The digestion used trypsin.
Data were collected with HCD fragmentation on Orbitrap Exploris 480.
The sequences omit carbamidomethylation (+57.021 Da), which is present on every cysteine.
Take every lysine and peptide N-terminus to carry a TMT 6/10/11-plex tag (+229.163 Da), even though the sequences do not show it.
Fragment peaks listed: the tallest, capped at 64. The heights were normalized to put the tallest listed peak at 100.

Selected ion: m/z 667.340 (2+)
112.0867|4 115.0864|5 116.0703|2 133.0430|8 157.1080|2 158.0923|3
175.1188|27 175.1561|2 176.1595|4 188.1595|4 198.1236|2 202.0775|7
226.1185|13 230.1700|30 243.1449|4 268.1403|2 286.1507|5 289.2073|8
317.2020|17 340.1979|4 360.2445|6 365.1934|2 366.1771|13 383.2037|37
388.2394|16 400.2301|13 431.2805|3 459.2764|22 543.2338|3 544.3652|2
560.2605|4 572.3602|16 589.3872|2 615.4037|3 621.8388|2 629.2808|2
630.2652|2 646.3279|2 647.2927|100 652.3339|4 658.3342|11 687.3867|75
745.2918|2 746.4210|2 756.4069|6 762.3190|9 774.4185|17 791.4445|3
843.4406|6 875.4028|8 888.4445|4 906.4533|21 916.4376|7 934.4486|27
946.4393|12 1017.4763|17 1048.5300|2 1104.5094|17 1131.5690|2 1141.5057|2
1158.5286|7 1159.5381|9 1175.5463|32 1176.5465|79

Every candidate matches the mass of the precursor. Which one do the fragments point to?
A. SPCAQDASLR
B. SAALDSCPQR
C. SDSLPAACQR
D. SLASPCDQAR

Best fit: B

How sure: firm, 99%
Labelled peaks: y5 = 647.2927; b5 = 687.3867; y3-NH3 = 383.2037; tag ion = 230.1700; b7 = 934.4486; y1 = 175.1188; b3 = 459.2764; a7 = 906.4533; b1 = 317.2020; b6 = 774.4185; y9 = 1017.4763; b4 = 572.3602; b2 = 388.2394; y3 = 400.2301; int(PQ) = 226.1185; y8 = 946.4393; p-H2O++ = 658.3342; y6 = 762.3190; y7 = 875.4028; a1 = 289.2073; immonium C(cam) = 133.0430; b7-H2O = 916.4376; b6-H2O = 756.4069; a2 = 360.2445; y2-NH3 = 286.1507; immonium R-NH3 = 112.0867; y4 = 560.2605; y4-NH3 = 543.2338; y1-NH3 = 158.0923; a3 = 431.2805; y5-H2O = 629.2808; int(PQ-CO) = 198.1236; y6-NH3 = 745.2918; a4 = 544.3652; y5-NH3 = 630.2652; y1-H2O = 157.1080; a6 = 746.4210